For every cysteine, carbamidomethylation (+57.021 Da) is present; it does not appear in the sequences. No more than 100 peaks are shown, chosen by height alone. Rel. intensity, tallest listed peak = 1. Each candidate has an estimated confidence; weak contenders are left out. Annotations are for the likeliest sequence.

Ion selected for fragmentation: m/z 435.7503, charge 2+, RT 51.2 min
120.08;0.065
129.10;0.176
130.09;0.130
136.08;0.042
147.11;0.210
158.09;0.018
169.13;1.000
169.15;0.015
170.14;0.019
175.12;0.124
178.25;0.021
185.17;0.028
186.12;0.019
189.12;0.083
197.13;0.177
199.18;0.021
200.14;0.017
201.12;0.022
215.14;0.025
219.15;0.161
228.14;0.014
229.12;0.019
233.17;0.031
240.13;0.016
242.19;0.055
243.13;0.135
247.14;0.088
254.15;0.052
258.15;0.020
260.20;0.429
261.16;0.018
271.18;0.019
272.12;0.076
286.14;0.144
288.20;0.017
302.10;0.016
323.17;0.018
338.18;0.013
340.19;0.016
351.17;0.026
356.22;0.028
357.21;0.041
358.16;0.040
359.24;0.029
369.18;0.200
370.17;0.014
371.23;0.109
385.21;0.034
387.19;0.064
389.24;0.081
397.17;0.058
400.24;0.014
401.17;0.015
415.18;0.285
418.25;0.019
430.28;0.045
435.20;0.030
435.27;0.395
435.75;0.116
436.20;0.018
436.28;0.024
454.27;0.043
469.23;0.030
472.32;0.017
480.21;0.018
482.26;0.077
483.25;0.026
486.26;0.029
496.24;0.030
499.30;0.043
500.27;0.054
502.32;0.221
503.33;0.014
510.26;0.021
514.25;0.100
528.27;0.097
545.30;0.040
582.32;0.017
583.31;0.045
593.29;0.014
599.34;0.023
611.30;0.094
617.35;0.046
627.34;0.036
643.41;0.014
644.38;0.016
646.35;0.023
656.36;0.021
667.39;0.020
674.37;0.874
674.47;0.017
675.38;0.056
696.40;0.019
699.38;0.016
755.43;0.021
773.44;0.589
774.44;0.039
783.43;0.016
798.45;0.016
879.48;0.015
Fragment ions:
y1-H2O	129.10
y1-NH3	130.09
y1	147.11
a2	169.13
a2 isotope	170.14
b2	197.13
internal-DL-CO	201.12
internal-LE-CO	215.14
internal-DL	229.12
y2-H2O	242.19
internal-LE	243.13
b3	254.15
y2	260.20
internal-VGD	272.12
internal-GDL	286.14
b4-H2O	351.17
internal-LEL	356.22
internal-DLE	358.16
b4	369.18
y3-H2O	371.23
internal-VGDL	385.21
y3	389.24
internal-GDLE	415.18
precursor++	435.75
a5	454.27
b5	482.26
y4	502.32
y4 isotope	503.33
a6	583.31
b6-H2O	593.29
y5-H2O	599.34
b6	611.30
y5	617.35
y6-H2O	656.36
y6	674.37
y6 isotope	675.38
y7-H2O	755.43
y7	773.44
y7 isotope	774.44
Call: PVGDLELK
Reliability: very high
Mods: none
Formula: C39H67N9O13
Precursor error: +0.2 ppm
Intensity explained: 71%
Bond coverage: 7 of 7
Protein's organism: Moorella thermoacetica
Neutral mass: 869.486 Da
Order not fixed by the main ion series: none

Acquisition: The analysed material came from Moorella thermoacetica ATCC 39073. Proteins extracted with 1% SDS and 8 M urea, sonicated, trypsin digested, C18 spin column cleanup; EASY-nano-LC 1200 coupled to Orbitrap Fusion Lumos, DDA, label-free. The sample: strain: ATCC 39073. Proteins were cut into peptides with trypsin. How were the spectra acquired? On Orbitrap Fusion Lumos, using HCD.